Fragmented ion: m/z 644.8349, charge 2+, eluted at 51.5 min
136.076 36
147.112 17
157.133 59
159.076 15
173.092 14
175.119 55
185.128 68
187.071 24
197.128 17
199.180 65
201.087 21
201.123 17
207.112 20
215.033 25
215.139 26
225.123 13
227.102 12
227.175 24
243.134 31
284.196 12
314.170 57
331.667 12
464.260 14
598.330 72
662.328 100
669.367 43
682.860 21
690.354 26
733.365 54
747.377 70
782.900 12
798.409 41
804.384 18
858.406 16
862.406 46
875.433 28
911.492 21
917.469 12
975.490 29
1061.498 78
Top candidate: ALELQ[+0.9840]AP[+15.9949]GVMSR (confidence 65%) or ALELQ[+0.9840]APGVM[+15.9949]SR (confidence 30%)
Measured neutral mass: 1287.655 Da
Assignments for the leading candidate:
662.328,y6
185.128,b2
157.133,a2
314.170,b3
175.119,y1
733.365,y7
862.406,y8
975.490,y9
331.667,y6^2+

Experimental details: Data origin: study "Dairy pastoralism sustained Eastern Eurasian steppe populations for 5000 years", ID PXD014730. Sample conditions: organism: Homo sapiens (ancient); material: dental calculus; extract: demineralized, SP3 protein extraction. Proteins were digested with trypsin. Analysis was carried out on Q Exactive.